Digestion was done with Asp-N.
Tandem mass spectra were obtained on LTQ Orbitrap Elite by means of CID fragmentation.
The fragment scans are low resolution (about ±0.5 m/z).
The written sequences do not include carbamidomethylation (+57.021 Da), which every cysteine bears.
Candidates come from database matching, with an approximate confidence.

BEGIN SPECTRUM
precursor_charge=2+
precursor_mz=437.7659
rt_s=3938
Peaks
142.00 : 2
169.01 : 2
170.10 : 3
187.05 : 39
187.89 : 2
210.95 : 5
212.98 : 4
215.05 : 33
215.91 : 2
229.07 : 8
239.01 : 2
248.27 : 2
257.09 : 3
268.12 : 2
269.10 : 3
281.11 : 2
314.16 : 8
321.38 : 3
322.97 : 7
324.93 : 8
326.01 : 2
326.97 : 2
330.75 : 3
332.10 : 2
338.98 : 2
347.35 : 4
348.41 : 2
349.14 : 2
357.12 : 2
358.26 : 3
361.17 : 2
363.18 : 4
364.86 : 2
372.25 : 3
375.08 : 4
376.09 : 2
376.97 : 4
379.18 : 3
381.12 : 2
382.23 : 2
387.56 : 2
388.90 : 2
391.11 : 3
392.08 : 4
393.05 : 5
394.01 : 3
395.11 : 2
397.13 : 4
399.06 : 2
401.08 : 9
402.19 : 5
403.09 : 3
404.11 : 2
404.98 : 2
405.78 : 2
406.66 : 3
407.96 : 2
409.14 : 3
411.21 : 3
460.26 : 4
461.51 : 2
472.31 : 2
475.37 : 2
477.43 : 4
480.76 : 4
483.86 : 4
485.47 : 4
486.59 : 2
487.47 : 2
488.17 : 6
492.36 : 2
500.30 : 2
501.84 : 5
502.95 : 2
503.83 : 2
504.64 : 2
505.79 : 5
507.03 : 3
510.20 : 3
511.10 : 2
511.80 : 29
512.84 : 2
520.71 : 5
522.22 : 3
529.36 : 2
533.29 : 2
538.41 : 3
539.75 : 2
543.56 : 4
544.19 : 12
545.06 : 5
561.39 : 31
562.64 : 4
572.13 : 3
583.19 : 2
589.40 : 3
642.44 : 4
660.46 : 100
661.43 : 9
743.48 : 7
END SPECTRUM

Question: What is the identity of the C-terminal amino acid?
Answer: The residue is lysine (K).

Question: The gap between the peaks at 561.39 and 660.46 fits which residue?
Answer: The difference is 99.07, which corresponds to valine (V), residue mass 99.07.

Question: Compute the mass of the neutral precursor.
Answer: 873.517 Da = 2 × (m/z − 1.00728).

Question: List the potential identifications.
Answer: DVVTIVTK (confidence 0.99)

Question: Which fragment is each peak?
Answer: 187.05 a2 | 215.05 b2 | 314.16 b3 | 460.26 y4 | 561.39 y5 | 642.44 y6-H2O | 660.46 y6 | 661.43 y6 isotope

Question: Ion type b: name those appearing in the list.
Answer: b2 and b3.

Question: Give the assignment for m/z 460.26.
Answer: The peak at m/z 460.26 is assigned to y4, which represents the last 4 residues (IVTK), charge 1+.

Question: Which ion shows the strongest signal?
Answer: At m/z 660.46: y6, corresponding to the last 6 residues (VTIVTK), charge 1+.

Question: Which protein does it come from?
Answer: GTP-binding protein 1 (gtp1, P32235), residues 356 to 363.